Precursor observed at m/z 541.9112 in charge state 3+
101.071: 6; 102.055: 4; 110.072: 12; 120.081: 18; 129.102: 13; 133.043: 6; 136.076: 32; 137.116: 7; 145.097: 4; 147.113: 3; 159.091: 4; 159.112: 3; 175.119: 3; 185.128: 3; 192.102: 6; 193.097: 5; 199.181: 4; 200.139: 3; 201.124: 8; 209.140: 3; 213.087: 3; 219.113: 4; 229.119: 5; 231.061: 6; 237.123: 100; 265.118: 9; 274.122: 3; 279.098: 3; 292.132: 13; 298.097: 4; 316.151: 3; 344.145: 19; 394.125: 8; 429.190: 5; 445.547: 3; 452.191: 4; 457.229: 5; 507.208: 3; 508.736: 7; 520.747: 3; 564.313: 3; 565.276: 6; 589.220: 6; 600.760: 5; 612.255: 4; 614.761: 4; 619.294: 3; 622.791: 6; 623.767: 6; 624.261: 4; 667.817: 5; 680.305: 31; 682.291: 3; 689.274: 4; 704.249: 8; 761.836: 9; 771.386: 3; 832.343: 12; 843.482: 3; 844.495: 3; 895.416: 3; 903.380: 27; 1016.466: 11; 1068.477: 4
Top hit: TYDDLLAKDC(cam)HC(cam)I (confidence 99%)
Protein: Growth/differentiation factor 15 (GDF15, Q99988)
Protein positions: 296-308
Order not shown by the fragments: C12-I13
Matched peaks:
imm. H: 110.072
imm. C(cam): 133.043
imm. Y: 136.076
internal LA: 185.128
internal AK: 200.139
internal DL-CO: 201.124
internal DL: 229.119
internal DD: 231.061
a2+: 237.123
b2+: 265.118
y2-H2O+: 274.122
internal YD: 279.098
y2+: 292.132
internal C(cam)H: 298.097
internal DDL: 344.145
internal YDD: 394.125
y3+: 429.190
y7++: 452.191
internal DDLL: 457.229
internal YDDL: 507.208
y8++: 508.736
y9++: 565.276
y4+: 589.220
y10++: 622.791
y11++: 680.305
y5+: 704.249
y12++: 761.836
y6+: 832.343
y7+: 903.380
y8+: 1016.466

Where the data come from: Organism: Homo sapiens. Sample details: material: FFPE prostate tissue; extract: whole cell protein extract; method: super-SILAC spike-in, SAX fractionation, Q Exactive. Fragmented using HCD.